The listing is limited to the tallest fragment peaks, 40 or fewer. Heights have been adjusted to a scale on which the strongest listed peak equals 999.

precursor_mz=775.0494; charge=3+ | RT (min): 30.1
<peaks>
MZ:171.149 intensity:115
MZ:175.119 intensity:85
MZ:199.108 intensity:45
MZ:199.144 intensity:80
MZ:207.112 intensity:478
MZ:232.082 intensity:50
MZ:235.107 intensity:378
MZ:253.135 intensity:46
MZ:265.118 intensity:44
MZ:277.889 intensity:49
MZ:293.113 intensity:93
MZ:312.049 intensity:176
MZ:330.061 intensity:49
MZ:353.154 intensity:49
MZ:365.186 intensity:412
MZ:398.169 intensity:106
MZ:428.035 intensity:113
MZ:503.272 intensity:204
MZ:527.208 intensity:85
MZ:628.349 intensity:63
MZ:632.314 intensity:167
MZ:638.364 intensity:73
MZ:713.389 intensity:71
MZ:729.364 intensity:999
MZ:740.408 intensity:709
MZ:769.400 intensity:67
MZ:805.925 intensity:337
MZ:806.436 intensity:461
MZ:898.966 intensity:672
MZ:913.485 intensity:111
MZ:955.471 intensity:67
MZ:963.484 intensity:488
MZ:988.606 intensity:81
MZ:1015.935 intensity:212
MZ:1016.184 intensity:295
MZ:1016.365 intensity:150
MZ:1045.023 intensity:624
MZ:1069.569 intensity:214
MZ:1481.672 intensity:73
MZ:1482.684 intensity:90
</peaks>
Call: AYYEWMPIREAALPEAAWR
Confidence: near certain, 99%
Modifications: none
Share of listed intensity explained: 72%
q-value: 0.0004
Precursor neutral mass: 2322.126 Da
Peak annotations:
ion	m/z
y6	729.364
y13++	740.408
y15++	898.966
y17++	1045.023
y16++	963.484
a2	207.112
y6++	365.186
b2	235.107
y14++	805.925
y4	503.272
y5	632.314
y8	913.485
b3	398.169
internal-YE	293.113
b12 13C	1482.684
y1	175.119
b4	527.208
internal-PIREAA	638.364
b12	1481.672
internal-YE-CO	265.118

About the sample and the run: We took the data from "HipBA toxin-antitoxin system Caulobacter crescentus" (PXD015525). Sampled organism(s): Caulobacter vibrioides NA1000. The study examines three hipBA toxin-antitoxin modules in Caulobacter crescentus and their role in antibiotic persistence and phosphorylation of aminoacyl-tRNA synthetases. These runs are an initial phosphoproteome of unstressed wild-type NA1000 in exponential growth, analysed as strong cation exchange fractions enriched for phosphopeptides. Sample conditions: strain: NA1000; material: cells; genotype: wild type; time: exponential phase; medium: PYE; extract: SCX fraction, IMAC phosphopeptide enrichment. enzyme=trypsin. Which instrument and fragmentation? Q Exactive and HCD.